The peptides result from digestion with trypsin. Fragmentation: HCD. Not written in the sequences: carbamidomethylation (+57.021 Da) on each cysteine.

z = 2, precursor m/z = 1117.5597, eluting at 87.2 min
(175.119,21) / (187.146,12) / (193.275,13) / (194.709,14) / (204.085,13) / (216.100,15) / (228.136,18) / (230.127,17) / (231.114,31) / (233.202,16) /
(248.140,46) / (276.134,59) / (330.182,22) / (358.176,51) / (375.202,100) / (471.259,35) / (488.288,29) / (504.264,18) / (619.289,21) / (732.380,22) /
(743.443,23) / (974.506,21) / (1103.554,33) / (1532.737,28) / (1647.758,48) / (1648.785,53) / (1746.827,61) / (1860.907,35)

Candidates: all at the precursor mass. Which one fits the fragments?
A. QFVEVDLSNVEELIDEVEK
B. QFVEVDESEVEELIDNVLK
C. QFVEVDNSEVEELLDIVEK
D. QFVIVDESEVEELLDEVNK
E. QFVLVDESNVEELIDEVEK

Choose E, QFVLVDESNVEELIDEVEK. Totals of matched b and y ions: 7 for A, 2 for B, 3 for C, 6 for D and 11 for E.

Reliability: 99%
Peak assignments:
248.140,a2
276.134,b2
358.176,b3-NH3
375.202,b3
471.259,b4-NH3
488.288,b4
504.264,y4
619.289,y5
732.380,y6
974.506,y8
1103.554,y9
1532.737,y13
1647.758,y14
1746.827,y15